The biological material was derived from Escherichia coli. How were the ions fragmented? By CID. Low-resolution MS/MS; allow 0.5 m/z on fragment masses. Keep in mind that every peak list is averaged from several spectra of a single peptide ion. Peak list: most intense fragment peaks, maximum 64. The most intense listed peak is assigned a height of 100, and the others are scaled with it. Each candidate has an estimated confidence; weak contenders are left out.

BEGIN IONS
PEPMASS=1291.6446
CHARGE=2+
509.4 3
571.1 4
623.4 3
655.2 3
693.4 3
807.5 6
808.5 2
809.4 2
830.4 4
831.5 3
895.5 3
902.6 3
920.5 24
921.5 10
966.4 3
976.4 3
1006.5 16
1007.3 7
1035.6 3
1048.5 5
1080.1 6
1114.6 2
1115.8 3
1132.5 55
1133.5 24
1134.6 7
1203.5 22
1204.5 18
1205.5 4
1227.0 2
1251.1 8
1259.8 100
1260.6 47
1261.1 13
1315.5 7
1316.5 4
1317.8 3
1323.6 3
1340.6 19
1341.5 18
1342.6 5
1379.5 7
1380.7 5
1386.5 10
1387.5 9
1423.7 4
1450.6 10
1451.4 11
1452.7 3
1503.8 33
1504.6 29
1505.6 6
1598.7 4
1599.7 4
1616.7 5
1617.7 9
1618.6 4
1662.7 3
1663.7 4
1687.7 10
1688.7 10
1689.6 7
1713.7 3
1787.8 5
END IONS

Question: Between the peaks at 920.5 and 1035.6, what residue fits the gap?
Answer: Gap: 115.1 | Match: aspartate (D) | Residue mass: 115.0

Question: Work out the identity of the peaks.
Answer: 693.4 [y7], 807.5 [y8 +N], 920.5 [y9 +I], 1035.6 [y10 +D], 1132.5 [y11 +P], 1203.5 [y12 +A], 1340.6 [y13 +H], 1503.8 [y14 +Y], 1616.7 [y15 +I], 1687.7 [y16 +A], 1006.5 [y19++ +PQV], 1080.1 [y20++ +M[+15.9949]], 571.1 [b6], 895.5 [b9 +PQV], 966.4 [b10 +A], 1379.5 [b13 +IYH], 1450.6 [b14 +A], 1662.7 [b16 +PD], 1114.6 [y11-H2O], 1323.6 [y13-NH3], 1598.7 [y15-H2O], 808.5 [y8 13C], 921.5 [y9 13C], 1133.5 [y11 13C], 1204.5 [y12 13C], 1341.5 [y13 13C], 1380.7 [b13 13C], 1663.7 [b16 13C], 1688.7 [y16 13C]

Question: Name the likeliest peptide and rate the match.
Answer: Q[-17.0265]AGIAM[+15.9949]PQVAIYHAPDINAFATGAR (prob. 0.99)

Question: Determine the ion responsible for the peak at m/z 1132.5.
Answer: The signal at m/z 1132.5 corresponds to y11, namely the last 11 residues (PDINAFATGAR), charge 1+.

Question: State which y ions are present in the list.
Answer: y7, y8, y9, y10, y11, y12, y13, y14, y15, y16, y19 and y20.

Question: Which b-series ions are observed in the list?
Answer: b6, b9, b10, b13, b14 and b16.